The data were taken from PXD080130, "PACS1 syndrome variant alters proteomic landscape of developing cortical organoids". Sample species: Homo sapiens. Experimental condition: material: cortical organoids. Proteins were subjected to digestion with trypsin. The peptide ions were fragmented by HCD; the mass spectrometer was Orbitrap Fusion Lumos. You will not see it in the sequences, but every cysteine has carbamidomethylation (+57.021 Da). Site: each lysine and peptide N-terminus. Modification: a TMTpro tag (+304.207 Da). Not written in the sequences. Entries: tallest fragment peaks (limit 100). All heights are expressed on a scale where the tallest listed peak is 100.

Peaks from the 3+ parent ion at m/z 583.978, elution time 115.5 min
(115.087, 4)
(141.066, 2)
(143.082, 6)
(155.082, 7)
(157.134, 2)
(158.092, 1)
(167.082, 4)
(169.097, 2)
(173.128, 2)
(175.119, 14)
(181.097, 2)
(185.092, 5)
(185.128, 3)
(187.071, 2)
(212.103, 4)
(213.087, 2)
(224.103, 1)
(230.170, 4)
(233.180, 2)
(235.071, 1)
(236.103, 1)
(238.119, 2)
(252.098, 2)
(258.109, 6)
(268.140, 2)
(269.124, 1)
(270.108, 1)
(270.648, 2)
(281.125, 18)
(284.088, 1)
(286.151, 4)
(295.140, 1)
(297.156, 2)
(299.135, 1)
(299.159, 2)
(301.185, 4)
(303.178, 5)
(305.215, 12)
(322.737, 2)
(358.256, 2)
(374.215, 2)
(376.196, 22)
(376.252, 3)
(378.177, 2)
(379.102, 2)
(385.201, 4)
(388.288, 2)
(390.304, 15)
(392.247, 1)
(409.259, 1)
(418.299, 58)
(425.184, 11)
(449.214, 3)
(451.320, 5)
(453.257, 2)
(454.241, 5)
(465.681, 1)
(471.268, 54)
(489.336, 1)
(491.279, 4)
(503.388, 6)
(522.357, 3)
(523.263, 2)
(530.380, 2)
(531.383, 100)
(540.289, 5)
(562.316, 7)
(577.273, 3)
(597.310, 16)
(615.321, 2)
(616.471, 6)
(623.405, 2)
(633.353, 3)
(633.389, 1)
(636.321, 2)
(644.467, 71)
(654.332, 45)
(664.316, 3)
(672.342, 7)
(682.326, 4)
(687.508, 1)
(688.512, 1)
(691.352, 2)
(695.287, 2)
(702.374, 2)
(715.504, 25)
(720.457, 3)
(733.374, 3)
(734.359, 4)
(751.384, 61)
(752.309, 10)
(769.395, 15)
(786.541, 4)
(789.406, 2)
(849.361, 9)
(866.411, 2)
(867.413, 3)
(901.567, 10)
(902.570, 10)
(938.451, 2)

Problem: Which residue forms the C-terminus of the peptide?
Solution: R, that is, arginine.

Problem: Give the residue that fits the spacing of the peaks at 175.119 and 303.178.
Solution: That is a gap of 128.059, so it matches glutamine (Q) (residue mass 128.059).

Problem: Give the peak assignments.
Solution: b2 (531.383) | b3 (644.467) | y8-H3PO4 (751.384) | b1 (418.299) | y4 (471.268) | y7-H3PO4 (654.332) | b4 (715.504) | y8-H3PO4++ (376.196) | y6-H3PO4 (597.310) | a1 (390.304) | y1 (175.119) | intact tag (305.215) | y8++ (425.184) | b6 M+1 (902.570) | b6 (901.567) | y7 (752.309) | y8 (849.361) | int PG (155.082) | int AA (143.082) | int AAD (258.109) | a2 (503.388) | a3 (616.471) | y5-H3PO4 (540.289) | y4-NH3 (454.241) | y2 (303.178) | int DP-CO (185.092) | int PGG (212.103) | int AA-CO (115.087) | b5 (786.541) | y2-NH3 (286.151) | int LA (185.128) | y9-H3PO4 M+1 (867.413) | int PAQ (297.156) | y9-H3PO4 (866.411) | y3 (374.215) | int LA-CO (157.134) | int DP (213.087) | int PGGS[+79.9663] (379.102) | y6-H3PO4++ (299.159) | y6 (695.287) | int AD (187.071) | y4-H2O (453.257) | int PA (169.097) | y5-H3PO4++ (270.648) | y1-NH3 (158.092) | a4 (687.508) | int DPG (270.108)

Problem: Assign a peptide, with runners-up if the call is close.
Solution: LLLAADPGGS[+79.9663]PAQR
Match confidence: 0.99

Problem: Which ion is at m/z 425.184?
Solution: m/z 425.184 is identified as y8++, representing the last 8 residues (PGGSPAQR), charge 2+.

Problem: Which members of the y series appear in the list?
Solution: y1, y2, y3, y4, y6, y7 and y8.